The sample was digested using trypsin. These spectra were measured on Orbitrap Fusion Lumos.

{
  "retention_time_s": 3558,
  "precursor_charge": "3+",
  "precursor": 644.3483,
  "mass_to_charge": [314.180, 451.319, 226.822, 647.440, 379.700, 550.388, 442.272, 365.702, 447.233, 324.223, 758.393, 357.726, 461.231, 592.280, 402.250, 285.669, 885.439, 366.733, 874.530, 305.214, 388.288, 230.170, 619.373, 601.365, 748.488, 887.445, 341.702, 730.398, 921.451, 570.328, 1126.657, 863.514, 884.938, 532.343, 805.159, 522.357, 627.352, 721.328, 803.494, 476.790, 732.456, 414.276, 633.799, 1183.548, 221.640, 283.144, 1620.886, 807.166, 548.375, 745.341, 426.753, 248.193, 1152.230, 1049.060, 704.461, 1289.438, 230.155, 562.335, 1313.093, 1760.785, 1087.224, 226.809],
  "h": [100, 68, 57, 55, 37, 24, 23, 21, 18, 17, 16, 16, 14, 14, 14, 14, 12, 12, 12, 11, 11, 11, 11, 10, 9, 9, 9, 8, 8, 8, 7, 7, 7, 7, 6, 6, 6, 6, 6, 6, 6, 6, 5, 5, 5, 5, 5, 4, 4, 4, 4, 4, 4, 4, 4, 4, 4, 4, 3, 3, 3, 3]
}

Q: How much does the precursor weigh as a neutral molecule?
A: By the relation M = (m/z − 1.00728) × 3, M is 1930.023 Da.

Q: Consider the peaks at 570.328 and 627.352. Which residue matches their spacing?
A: The observed gap, 57.024, agrees with the residue mass of glycine (G), 57.021.

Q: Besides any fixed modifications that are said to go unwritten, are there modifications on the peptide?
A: Yes. Modification(s): a TMTpro tag on the N-terminus and a TMTpro tag on K11.

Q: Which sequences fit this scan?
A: [+304.2071]-HQGMYFDTPVK[+304.2071] [firm]

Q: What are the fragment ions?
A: 221.64 b1^2+; 285.67 b2^2+; 305.21 cleaved tag; 314.18 b3^2+; 324.22 y3^2+; 379.70 b4^2+; 414.28 a1; 442.27 b1; 451.32 y1; 461.23 b5^2+; 550.39 y2; 570.33 b2; 592.28 b7^2+; 627.35 b3; 633.80 b8-H2O^2+; 647.44 y3; 730.40 a4; 748.49 y4; 758.39 b4; 863.51 y5; 921.45 b5; 1183.55 b7